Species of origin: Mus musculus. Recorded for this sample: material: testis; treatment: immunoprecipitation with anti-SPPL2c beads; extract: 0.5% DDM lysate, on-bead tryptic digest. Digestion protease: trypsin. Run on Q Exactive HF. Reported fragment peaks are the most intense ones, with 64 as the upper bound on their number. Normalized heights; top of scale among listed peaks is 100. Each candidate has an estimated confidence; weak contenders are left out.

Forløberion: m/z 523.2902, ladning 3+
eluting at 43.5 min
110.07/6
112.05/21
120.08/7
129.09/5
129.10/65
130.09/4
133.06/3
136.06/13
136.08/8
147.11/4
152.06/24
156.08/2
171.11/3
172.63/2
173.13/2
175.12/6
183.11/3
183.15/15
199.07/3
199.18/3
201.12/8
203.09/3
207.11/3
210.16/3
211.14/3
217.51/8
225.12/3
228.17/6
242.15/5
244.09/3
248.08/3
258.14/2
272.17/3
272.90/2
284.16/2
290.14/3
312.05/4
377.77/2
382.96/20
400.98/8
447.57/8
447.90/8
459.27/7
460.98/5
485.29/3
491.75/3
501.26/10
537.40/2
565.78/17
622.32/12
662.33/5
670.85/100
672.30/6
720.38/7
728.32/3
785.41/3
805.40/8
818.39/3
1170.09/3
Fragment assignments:
  175.12 y1
  485.29 y4
  501.26 y9++
  565.78 y10++
  622.32 y11++
  670.85 y12++
  447.57 y12+++
  720.38 y13++
  228.17 b2
  662.33 y12-NH3++
  210.16 b2-H2O
  211.14 b2-NH3
  447.90 y12+++ M+1
Putative IDs:
* KVPLESESVNPGRR [confident, 99%]
Mods: none; Elemental formula: C66H114N22O22; Monoisotopic mass: 1566.8478 Da; Precursor mass error: +0.6 ppm; Matched intensity: 37%; Cleavages seen: 7 of 13; Source protein: UBX domain-containing protein 11 (Ubxn11, Q9D572); Residues: 13-26; Taxon: Mus musculus; Observed mass: 1566.849 Da; Order not shown by the fragments: S6-N10, P11-R13